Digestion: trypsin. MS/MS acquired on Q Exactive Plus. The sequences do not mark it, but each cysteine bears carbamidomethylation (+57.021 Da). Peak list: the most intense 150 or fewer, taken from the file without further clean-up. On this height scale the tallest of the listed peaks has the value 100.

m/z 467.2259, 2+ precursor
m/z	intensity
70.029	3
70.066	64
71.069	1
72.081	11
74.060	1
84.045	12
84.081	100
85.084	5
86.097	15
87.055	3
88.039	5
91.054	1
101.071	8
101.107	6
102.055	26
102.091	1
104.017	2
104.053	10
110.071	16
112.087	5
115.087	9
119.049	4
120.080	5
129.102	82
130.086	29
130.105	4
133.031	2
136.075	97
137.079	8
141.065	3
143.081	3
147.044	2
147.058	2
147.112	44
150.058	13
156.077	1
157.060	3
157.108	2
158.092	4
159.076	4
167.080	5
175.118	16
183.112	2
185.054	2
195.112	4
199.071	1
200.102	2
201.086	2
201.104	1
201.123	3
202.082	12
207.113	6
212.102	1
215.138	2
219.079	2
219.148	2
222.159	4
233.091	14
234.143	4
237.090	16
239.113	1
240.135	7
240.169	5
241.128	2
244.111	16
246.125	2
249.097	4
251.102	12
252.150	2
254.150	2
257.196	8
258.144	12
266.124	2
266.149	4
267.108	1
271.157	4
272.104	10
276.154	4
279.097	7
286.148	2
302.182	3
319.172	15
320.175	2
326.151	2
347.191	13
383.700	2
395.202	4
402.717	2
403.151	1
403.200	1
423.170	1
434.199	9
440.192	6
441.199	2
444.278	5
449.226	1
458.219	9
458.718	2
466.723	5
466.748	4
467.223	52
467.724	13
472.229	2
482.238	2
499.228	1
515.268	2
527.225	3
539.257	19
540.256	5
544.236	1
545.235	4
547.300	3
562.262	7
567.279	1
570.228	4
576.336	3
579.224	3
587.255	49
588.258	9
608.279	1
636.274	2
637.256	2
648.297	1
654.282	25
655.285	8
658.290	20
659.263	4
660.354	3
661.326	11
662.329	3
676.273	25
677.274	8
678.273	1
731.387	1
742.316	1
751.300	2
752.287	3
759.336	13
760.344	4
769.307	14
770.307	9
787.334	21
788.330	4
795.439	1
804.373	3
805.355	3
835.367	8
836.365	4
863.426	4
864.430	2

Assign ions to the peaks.
- y1, 147.112
- y2, 276.154
- y3, 347.191
- y5, 648.297
- b2, 286.148
- b3, 472.229
- b4, 587.255
- b5, 658.290
- b6, 787.334
- y1-H2O, 129.102
- y1-NH3, 130.086
- y2-H2O, 258.144
- y6-H2O, 759.336
- b4-NH3, 570.228
- precursor-H2O²⁺, 458.219
- precursor²⁺, 467.223
- imm. E-H2O, 84.045
- imm. K-NH3, 84.081
- imm. D, 88.039
- imm. K, 101.107
- imm. E, 102.055
- imm. R-NH3, 112.087
- imm. K-NH3 M+1, 85.084
- y1-H2O M+1, 130.105
- precursor-H2O²⁺ M+1, 458.718
- precursor²⁺ M+1, 467.724
- b4 M+1, 588.258
- y6-H2O M+1, 760.344
- b6 M+1, 788.330

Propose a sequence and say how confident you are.
REWDAEK, very high, 99%